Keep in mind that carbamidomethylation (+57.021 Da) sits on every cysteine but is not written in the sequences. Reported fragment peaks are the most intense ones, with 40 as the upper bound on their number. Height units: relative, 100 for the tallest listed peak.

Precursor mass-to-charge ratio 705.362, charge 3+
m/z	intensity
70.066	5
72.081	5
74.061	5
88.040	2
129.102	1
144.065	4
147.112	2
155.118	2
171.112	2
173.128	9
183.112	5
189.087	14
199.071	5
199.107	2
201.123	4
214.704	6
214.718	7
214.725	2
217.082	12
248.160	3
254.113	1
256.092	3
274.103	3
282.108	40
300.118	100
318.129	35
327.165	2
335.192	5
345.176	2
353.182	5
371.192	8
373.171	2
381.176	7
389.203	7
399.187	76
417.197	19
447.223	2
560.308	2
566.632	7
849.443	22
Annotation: 147.112 [y1] | 74.061 [y1²⁺] | 248.160 [y2] | 335.192 [y3] | 849.443 [y16²⁺] | 217.082 [b2] | 318.129 [b3] | 417.197 [b4] | 129.102 [y1-H2O] | 199.071 [b2-H2O] | 300.118 [b3-H2O] | 399.187 [b4-H2O] | 88.040 [a1] | 189.087 [a2] | 389.203 [a4] | 171.112 [internal PT-CO] | 173.128 [internal TV-CO] | 183.112 [internal TV-H2O] | 199.107 [internal PT] | 201.123 [internal TV] | 327.165 [internal PTGA] | 70.066 [imm. P] | 72.081 [imm. V]
Candidate: DTTVPTGATPRPENTQLSTK [fairly high]
Calculated monoisotopic mass: 2113.0651 Da | Share of listed intensity explained: 77% | Bond coverage: 6 of 19 | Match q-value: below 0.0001 | Source protein: dTDP-4-dehydrorhamnose reductase (CNAG_03725, J9VII7) | Residues: 258-277 | Precursor neutral mass: 2113.064 Da

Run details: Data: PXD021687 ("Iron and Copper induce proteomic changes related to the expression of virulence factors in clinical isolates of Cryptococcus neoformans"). The sample originates from Cryptococcus neoformans VNI. Digested with trypsin. Analysis was carried out on Q Exactive HF.